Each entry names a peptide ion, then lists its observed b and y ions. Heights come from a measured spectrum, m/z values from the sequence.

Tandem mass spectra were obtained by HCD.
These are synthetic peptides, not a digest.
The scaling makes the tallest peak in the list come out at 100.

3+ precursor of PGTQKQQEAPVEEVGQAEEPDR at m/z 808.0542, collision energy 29
175.119, 13% y1
384.188, 9% b4
387.199, 23% y3
449.225, 7% b8^2+
484.743, 15% b9^2+
512.283, 7% b5
516.241, 14% y4
533.270, 17% b10^2+
582.804, 10% b11^2+
645.284, 23% y5
647.325, 12% b12^2+
711.847, 46% b13^2+
716.321, 31% y6
727.842, 16% y13^2+
761.381, 19% b14^2+
763.360, 9% y14^2+
789.892, 9% b15^2+
844.380, 19% y7
897.442, 9% b8
901.401, 100% y8
968.480, 40% b9
1000.469, 20% y9
1018.482, 8% b19^2+
1129.512, 13% y10
1258.555, 16% y11
1454.676, 10% y13

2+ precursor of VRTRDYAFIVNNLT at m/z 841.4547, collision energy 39
120.066, 5% y1
233.150, 4% y2
256.177, 11% b2
357.224, 4% b3
431.730, 30% b7^2+
505.264, 100% b8^2+
513.326, 12% b4
561.806, 67% b9^2+
611.341, 63% b10^2+
628.353, 20% b5
668.362, 77% b11^2+
725.383, 64% b12^2+
781.926, 5% b13^2+
791.416, 10% b6
862.453, 7% b7
1009.521, 19% b8
1122.605, 10% b9
1221.674, 6% b10
1325.685, 4% y11
1335.717, 6% b11

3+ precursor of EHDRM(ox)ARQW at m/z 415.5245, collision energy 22
205.097, 6% y1
267.109, 15% b2
432.219, 19% y6^2+
489.732, 100% y7^2+
520.738, 8% b8^2+
558.262, 18% y8^2+
707.329, 5% y5

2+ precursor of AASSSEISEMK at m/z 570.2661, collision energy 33
143.081, 75% b2
147.113, 16% y1
230.114, 19% b3
278.153, 31% y2
317.146, 1% b4
407.196, 9% y3
412.197, 2% y7^2+
455.713, 1% y8^2+
494.228, 50% y4
499.229, 2% y9^2+
533.220, 2% b6
607.312, 39% y5
736.355, 29% y6
823.387, 62% y7
910.419, 50% y8
997.451, 100% y9
1068.488, 7% y10

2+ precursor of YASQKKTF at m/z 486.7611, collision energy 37
166.086, 76% y1
235.108, 100% b2
267.134, 51% y2
369.711, 52% y6^2+
395.229, 60% y3
405.229, 56% y7^2+
523.324, 68% y4
738.414, 57% y6
809.452, 27% y7

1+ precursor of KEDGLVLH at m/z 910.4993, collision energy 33
156.077, 100% y1
269.161, 29% y2
368.229, 16% y3
373.172, 11% b3
538.335, 21% y5
543.277, 30% b5
642.346, 70% b6
653.362, 13% y6
755.430, 62% b7